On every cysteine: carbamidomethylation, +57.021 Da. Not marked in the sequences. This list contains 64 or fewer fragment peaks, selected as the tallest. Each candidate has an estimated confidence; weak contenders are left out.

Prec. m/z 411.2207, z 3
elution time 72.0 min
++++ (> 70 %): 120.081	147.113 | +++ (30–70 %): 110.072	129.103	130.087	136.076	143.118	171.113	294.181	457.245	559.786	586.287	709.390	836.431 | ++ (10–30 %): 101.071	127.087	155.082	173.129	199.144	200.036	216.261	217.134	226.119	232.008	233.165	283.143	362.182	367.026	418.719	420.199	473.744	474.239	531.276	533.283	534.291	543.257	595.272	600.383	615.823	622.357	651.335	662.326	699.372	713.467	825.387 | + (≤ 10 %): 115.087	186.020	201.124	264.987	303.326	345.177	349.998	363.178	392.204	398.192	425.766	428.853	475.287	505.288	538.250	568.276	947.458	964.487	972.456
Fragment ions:
147.113 y1
294.181 y2
457.245 y3
586.287 y4
699.372 y5
836.431 y6
418.719 y6^2
964.487 y7
531.276 y8^2
559.786 y9^2
171.113 b2
533.283 b5
129.103 y1-H2O
130.087 y1-NH3
568.276 y4-H2O
947.458 y7-NH3
473.744 y7-H2O^2
474.239 y7-NH3^2
143.118 a2
505.288 a5
127.087 internal GP-CO
155.082 internal GP
226.119 internal PQ
363.178 internal PQH
420.199 internal GPQH
543.257 internal HIEY
101.071 Q immonium
110.072 H immonium
120.081 F immonium
136.076 Y immonium
ID: IGPQHIEYFK [confident, 99%]
Formula: C59H86N14O15; Calculated mass: 1230.6397 Da; Cleavages seen: 9 of 9; Source protein: D-alanyl-d-alanine-adding enzyme (NAMH_0943, B9L9N7); Position in protein: 237-246; Precursor neutral mass: 1230.640 Da; Order taken from the database: none

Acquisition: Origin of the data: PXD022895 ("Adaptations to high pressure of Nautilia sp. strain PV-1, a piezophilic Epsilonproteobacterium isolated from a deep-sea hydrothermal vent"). Source organism: Nautilia sp. PV-1. The sample: strain: PV-1; material: cells; genome: NZ_CP026530. Enzymatic digestion was performed using trypsin. Mass spectrometer: Q Exactive HF.